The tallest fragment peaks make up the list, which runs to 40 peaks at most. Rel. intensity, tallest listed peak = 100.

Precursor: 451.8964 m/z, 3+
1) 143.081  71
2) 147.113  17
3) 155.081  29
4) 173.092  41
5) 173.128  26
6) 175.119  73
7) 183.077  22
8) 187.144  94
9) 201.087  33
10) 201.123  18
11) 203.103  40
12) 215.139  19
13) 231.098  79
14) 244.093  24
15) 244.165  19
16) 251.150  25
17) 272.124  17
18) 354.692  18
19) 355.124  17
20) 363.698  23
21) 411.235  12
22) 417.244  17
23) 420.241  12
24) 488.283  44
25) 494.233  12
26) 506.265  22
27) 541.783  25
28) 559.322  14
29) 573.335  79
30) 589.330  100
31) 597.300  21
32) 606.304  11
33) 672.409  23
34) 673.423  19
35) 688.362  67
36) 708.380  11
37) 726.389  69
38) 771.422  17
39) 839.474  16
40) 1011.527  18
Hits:
* AAEAGDLHTALER, probability 99%
PTMs: none | Elemental formula: C56H92N18O21 | Monoisotopic mass: 1352.6684 Da | Bond coverage: 9 of 12 | Taxon: Rattus norvegicus | Stretches of unproven order: G5-D6, L11-E12
Peak annotations: 143.081 [b2], 155.081 [int. TA-H2O], 173.092 [int. TA], 175.119 [y1], 183.077 [int. AE-H2O], 201.087 [int. AE], 244.093 [int. AGD], 251.150 [int. LH], 272.124 [b3], 354.692 [y6-H2O++], 363.698 [y6++], 411.235 [y7-H2O++], 417.244 [y3], 420.241 [y7++], 488.283 [y4], 506.265 [y9++], 541.783 [y10++], 589.330 [y5], 597.300 [y11-H2O++], 606.304 [y11++], 708.380 [y6-H2O], 726.389 [y6], 839.474 [y7], 1011.527 [y9]

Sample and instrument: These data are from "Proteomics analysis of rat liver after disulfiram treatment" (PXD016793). Material from Rattus norvegicus was analysed. Proteins were cut into peptides with trypsin. Instrument and fragmentation method: Q Exactive, HCD.